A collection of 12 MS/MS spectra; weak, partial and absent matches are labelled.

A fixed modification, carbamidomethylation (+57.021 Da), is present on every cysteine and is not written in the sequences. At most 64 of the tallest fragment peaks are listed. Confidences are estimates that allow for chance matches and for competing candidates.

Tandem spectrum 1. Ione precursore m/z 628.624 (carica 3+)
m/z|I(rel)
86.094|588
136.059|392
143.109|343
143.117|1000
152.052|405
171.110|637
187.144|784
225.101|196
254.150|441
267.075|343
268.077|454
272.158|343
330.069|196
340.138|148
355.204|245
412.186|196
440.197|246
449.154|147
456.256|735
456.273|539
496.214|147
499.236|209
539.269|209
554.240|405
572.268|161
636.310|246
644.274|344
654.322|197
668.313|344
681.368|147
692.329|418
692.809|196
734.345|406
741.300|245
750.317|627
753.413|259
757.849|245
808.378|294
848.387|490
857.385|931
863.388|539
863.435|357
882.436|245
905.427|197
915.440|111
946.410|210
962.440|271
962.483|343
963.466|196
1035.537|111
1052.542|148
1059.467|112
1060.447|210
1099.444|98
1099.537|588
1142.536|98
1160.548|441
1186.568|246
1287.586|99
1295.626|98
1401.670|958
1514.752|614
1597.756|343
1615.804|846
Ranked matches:
* GITINTSHVEYDTPT[+79.9663]R [more likely than not]
* GITINTSHVEYDT[+79.9663]PTR [less likely]
Source protein: Elongation factor Tu (tufA, P0A6N3)
Fragment assignments (best match):
86.094 imm(L/I)
143.117 a2
171.110 b2
225.101 internal-SH
254.150 b3-18
272.158 b3
355.204 y3-98
456.256 y4-98
554.240 y4
734.345 y6-98
741.300 y12-18^2+
750.317 y12^2+
808.378 y14-98^2+
848.387 y14-18^2+
857.385 y14^2+
863.388 y7-98
905.427 y15-17^2+
962.440 y8-98
1035.537 b10-17
1052.542 b10
1060.447 y8
1099.537 y9-98
1186.568 y10-98
1287.586 y11-98
1401.670 y12-98
1514.752 y13-98
1615.804 y14-98

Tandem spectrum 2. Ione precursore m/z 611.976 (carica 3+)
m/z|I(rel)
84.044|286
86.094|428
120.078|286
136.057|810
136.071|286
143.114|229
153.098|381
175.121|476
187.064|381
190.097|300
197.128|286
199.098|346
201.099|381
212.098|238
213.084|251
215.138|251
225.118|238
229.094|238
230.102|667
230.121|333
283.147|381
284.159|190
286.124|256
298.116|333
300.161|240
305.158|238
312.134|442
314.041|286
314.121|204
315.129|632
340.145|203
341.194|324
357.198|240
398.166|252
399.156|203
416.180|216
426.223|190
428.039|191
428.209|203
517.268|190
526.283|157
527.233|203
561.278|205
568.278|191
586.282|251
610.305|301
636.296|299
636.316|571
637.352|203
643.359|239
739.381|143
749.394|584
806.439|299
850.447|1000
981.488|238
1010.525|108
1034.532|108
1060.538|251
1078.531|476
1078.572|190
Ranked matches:
* TQLQDAVPMTLGQEFR [highly likely]
Source protein: Aspartate ammonia-lyase (aspA, Q8XDS0)
Fragment assignments:
84.044 imm(E-18)
86.094 imm(L/I)
120.078 imm(F)
175.121 y1
213.084 b2-17
305.158 y2-17
561.278 y4-18
568.278 b5-18
586.282 b5
636.316 y5
739.381 b7-17
749.394 y6
850.447 y7
981.488 y8
1060.538 y9-18
1078.531 y9

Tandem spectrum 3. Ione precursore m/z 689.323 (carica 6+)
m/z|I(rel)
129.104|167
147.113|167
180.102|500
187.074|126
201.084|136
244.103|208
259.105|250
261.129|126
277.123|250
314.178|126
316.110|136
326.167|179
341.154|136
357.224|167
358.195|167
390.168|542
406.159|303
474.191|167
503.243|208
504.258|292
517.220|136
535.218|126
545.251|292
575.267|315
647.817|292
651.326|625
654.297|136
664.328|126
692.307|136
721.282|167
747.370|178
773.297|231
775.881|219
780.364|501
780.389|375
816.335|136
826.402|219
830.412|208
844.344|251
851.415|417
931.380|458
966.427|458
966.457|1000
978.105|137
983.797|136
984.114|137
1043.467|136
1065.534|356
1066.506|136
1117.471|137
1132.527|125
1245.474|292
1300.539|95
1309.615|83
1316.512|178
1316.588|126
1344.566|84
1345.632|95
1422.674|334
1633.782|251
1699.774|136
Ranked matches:
* LM[+15.9949]EIAQQQHAQQQTAGADASANNAKDDDVVDAEFEEVK [highly likely]
Source protein: Chaperone protein DnaK (dnaK, P0A6Z0)
Fragment assignments:
129.104 y1-18
147.113 y1
261.129 b2
326.167 y5^2+
358.195 y3-17
390.168 b3
406.159 internal-EFE
504.258 y4
575.267 b10-17^2+
647.817 b11^2+
651.326 y5
775.881 b13^2+
780.389 y6
826.402 b14^2+
830.412 b7
851.415 y7
966.427 y8
1422.674 b12
1633.782 b14-18

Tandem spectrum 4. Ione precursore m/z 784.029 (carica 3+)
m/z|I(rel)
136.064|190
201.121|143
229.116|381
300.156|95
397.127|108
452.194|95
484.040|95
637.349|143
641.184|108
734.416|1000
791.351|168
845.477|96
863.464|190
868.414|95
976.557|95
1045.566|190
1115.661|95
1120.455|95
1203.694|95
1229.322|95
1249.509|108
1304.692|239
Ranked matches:
* DLAVSSGSACTSAS[+79.9663]LEPSYVLR [more likely than not]
* DLAVSSGSACTS[+79.9663]ASLEPSYVLR [less likely]
Fragment assignments (best match):
201.121 a2
229.116 b2
300.156 b3
734.416 y6
863.464 y7
976.557 y8
1045.566 y9-98
1304.692 y12-98

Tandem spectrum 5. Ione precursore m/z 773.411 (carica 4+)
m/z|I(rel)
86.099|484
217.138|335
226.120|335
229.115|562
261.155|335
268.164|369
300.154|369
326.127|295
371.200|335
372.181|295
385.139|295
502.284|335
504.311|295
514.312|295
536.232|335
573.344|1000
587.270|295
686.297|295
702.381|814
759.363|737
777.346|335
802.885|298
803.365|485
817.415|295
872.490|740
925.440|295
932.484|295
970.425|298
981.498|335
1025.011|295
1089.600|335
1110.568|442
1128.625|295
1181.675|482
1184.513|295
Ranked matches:
* VDRSFGDIPLVHGMPFIS[+79.9663]GIGIEALQNK [about even]
* VDRS[+79.9663]FGDIPLVHGMPFISGIGIEALQNK [less likely]
Source protein: PTS system galactitol-specific EIIB component (gatB, P37188)
Fragment assignments (best match):
86.099 imm(L/I)
261.155 y2
300.154 internal-GIE
326.127 internal-HGM
371.200 b3
372.181 y3-17
573.344 y5
702.381 y6
759.363 b21^3+
777.346 b7
802.885 b15-17^2+
872.490 y8
932.484 b17-18^2+

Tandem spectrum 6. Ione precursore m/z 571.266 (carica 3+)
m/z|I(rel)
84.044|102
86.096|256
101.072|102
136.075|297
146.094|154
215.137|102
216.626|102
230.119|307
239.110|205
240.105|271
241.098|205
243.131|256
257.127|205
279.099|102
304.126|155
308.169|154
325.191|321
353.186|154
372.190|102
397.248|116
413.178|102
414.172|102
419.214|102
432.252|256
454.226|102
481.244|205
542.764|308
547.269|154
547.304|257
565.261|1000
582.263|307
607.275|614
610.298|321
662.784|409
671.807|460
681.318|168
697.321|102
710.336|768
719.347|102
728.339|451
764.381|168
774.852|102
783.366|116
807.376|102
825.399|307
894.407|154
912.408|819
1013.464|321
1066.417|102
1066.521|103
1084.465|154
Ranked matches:
* QQIEEATSDYDREK [highly likely]
Source protein: Chaperonin GroEL (groEL, P0A6F7)
Fragment assignments:
84.044 imm(E-18)
86.096 imm(L/I)
101.072 a1
136.075 imm(Y)
239.110 b2-18
257.127 b2
279.099 internal-DY
353.186 b3-17
432.252 y3
481.244 b4-18
565.261 p-18^3+
607.275 y10^2+
610.298 b5-18
662.784 y11-18^2+
671.807 y11^2+
681.318 b6-18
710.336 y5
719.347 y12-18^2+
728.339 y12^2+
783.366 b7-17
807.376 y6-18
894.407 y7-18
912.408 y7
1013.464 y8

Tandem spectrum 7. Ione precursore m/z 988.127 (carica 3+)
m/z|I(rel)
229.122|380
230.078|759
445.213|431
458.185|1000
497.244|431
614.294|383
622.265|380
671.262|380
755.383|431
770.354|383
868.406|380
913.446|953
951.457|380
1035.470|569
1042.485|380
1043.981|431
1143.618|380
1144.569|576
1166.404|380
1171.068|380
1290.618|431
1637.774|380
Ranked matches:
* DLNDFATVNATYEAFFTEHNATFPAR [highly likely]
Source protein: 2-iminobutanoate/2-iminopropanoate deaminase (ridA, P0AF93)
Fragment assignments:
229.122 b2
230.078 internal-ND
458.185 b4
913.446 y8
951.457 y16^2+
1035.470 y18-17^2+
1043.981 y18^2+
1171.068 y21-17^2+
1290.618 y11
1637.774 y14

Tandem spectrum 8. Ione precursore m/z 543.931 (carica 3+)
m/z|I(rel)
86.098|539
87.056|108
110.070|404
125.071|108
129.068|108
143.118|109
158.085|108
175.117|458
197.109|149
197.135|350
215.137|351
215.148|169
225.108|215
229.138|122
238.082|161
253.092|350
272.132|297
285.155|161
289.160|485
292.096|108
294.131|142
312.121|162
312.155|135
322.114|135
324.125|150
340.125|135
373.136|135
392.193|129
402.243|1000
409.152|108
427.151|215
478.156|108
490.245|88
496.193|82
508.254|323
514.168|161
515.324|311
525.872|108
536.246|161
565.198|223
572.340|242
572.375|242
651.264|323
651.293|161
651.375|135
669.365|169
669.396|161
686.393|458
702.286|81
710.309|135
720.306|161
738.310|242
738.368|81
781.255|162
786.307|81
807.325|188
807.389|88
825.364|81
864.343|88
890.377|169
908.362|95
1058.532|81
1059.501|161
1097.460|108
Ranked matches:
* EISSHDSSTNGLINR [highly likely]
Source protein: Glucose-6-phosphate isomerase (pgi, P0A6T2)
Fragment assignments:
86.098 imm(L/I)
87.056 imm(N)
110.070 imm(H)
175.117 y1
215.137 a2
253.092 internal-HD
272.132 y2-17
285.155 internal-NGL
289.160 y2
312.155 b3-18
322.114 internal-SHD-18
340.125 internal-SHD
402.243 y3
427.151 internal-SSHD
515.324 y4
536.246 b5-18
651.264 b6-18
669.365 y6-17
686.393 y6
1059.501 y10-17

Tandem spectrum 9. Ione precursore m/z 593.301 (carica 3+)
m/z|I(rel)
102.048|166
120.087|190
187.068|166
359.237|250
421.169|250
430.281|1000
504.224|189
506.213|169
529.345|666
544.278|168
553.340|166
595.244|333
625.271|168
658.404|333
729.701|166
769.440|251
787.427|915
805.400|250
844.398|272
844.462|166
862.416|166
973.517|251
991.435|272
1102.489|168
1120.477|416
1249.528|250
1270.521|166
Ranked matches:
* EEAHGAPLGEEEVALAR [highly likely]
Source protein: Transketolase 2 (tktB, P33570)
Fragment assignments:
359.237 y3
430.281 y4
529.345 y5
595.244 b6
625.271 b12^2+
787.427 y7
844.398 b9-18
862.416 b9
991.435 b10
1102.489 b11-18
1120.477 b11
1249.528 b12

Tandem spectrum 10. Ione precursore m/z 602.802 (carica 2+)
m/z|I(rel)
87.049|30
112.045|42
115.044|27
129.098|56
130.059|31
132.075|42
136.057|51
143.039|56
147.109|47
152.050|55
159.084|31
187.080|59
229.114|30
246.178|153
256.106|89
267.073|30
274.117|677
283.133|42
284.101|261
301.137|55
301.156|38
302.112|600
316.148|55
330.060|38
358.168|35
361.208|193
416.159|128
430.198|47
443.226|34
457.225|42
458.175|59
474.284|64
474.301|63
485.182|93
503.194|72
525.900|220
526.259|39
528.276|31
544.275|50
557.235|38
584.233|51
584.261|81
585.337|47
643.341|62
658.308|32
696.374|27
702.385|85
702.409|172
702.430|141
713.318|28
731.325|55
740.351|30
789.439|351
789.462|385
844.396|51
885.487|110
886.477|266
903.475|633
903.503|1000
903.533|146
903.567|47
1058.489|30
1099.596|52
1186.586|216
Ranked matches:
* DWNSVEIDVK [almost certain]
Source protein: Protein YgiW (ygiW, P0ADU6)
Fragment assignments:
246.178 y2
274.117 a2
284.101 b2-18
302.112 b2
361.208 y3
416.159 b3
430.198 internal-NSVE
474.301 y4
485.182 b4-18
503.194 b4
585.337 y5-18
702.409 y6
789.439 y7
844.396 b7
885.487 y8-18
903.475 y8
1058.489 b9

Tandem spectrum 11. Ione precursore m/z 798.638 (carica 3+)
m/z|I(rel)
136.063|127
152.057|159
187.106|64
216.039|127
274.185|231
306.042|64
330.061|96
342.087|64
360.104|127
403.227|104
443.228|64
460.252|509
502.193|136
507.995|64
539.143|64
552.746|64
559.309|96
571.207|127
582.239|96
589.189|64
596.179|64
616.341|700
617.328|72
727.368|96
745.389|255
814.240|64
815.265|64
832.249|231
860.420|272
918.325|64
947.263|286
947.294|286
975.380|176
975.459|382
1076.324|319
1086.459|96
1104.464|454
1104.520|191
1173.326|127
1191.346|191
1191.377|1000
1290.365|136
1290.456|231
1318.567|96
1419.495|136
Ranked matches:
* RDDDSY[+79.9663]DEDVEDDEGVGEVR [more likely than not]
* RDDDS[+79.9663]YDEDVEDDEGVGEVR [less likely]
Source protein: Cell division protein ZipA (zipA, Q8X492)
Fragment assignments (best match):
274.185 y2
360.104 internal-DED
403.227 y3
443.228 y4-17
460.252 y4
502.193 b4
552.746 y10^2+
559.309 y5
571.207 b5-18
596.179 b9^2+
616.341 y6
727.368 y7-18
745.389 y7
814.240 b6-18
832.249 b6
860.420 y8
947.263 b7
1076.324 b8
1086.459 y10-18
1104.464 y10
1173.326 b9-18
1191.346 b9
1318.567 y12

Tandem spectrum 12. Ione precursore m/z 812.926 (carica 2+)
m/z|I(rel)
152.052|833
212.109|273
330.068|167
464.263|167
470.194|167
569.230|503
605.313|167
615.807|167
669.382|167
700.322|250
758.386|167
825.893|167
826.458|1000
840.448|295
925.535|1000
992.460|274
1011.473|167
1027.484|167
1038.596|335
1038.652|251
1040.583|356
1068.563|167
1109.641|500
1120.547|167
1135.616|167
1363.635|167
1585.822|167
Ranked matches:
* EGDDVALVGFGTFAVK [highly likely]
Source protein: DNA-binding protein HU-beta (hupB, P0ACF6)
Fragment assignments:
569.230 b6-18
700.322 b7
826.458 y8
1038.596 y10
1109.641 y11

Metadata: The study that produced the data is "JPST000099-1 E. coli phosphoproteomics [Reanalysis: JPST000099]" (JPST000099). The origin of the sample is Escherichia coli. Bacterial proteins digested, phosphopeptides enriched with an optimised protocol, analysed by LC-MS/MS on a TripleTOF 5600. Peptides were produced with trypsin as the protease. Instrument | TripleTOF 5600.